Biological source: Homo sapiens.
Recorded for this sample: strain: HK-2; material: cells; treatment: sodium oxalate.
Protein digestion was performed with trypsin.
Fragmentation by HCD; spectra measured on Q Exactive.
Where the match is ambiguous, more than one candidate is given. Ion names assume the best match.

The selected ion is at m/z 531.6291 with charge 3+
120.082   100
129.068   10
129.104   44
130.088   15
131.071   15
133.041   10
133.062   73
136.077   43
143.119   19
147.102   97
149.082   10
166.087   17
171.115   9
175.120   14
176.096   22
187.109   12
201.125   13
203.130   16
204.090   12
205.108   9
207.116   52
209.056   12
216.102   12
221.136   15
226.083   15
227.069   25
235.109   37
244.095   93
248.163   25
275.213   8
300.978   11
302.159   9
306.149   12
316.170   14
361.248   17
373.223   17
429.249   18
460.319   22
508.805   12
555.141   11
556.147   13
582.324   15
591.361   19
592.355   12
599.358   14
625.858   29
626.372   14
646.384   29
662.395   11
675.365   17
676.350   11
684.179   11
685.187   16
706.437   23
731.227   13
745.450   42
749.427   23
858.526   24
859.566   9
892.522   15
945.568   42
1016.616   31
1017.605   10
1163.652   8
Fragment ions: imm. F = 120.082, y1-H2O = 129.104, y1-NH3 = 130.088, a2 = 216.102, b2-H2O = 226.083, b2-NH3 = 227.069, b2 = 244.095, y2 = 275.213, int SFA = 306.149, y6^2 = 373.223, y9^2 = 508.805, y11^2 = 625.858, y5 = 646.384, y6 = 745.450, y7 = 858.526, y8 = 945.568, y9 = 1016.616, y10 = 1163.652
Likeliest peptide: DQVSFASLVEELKK [confident]
Mods: none
Chemical formula: C71H117N17O24
Monoisotopic mass: 1591.8457 Da
Mass error: +12.4 ppm
Bonds covered: 9 of 13
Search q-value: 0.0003